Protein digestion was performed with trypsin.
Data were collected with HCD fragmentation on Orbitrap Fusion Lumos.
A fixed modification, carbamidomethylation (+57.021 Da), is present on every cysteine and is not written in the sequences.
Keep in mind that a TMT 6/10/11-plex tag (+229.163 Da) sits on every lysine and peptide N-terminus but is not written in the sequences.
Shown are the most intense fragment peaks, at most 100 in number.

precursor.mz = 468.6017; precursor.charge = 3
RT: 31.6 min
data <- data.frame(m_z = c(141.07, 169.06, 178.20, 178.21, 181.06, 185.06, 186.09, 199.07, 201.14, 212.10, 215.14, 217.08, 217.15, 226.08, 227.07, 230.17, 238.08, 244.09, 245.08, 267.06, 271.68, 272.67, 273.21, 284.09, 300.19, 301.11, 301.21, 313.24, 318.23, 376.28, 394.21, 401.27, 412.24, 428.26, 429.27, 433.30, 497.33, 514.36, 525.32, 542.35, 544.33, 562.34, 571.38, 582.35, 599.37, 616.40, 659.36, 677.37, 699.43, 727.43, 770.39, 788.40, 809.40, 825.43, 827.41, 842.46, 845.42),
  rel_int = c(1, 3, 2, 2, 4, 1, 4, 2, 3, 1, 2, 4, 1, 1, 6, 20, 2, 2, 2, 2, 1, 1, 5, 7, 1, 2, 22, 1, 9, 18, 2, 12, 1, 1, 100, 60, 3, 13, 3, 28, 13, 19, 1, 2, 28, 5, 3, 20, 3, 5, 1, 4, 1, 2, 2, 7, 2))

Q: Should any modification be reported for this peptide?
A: No, nothing to report.

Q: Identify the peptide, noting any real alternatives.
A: AQLGQDEGK (0.99)

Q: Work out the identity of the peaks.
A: 429.27 b2; 433.30 y2; 599.37 b4; 542.35 b3; 301.21 b1; 677.37 y4; 230.17 cleaved tag; 562.34 y3; 376.28 y1; 514.36 a3; 544.33 y3-H2O; 401.27 a2; 842.46 b6; 227.07 internal-DE-H2O; 273.21 a1; 727.43 b5; 186.09 internal-GQ; 217.08 internal-DE-CO; 788.40 y5-NH3; 525.32 b3-NH3; 699.43 a5; 659.36 y4-H2O; 245.08 internal-DE; 582.35 b4-NH3; 825.43 b6-NH3; 301.11 internal-GQD; 845.42 y6-NH3; 244.09 internal-QD; 394.21 y5-H2O++; 571.38 a4; 217.15 y2++; 272.67 y3-H2O++; 412.24 b2-NH3

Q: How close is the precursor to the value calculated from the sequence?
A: Calculation gives m/z 468.6013, hence an error of +0.8 ppm.

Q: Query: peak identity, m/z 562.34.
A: m/z 562.34 corresponds to y3, i.e. the last 3 residues (EGK), charge 1+.

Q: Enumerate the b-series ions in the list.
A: b1, b2, b3, b4, b5 and b6.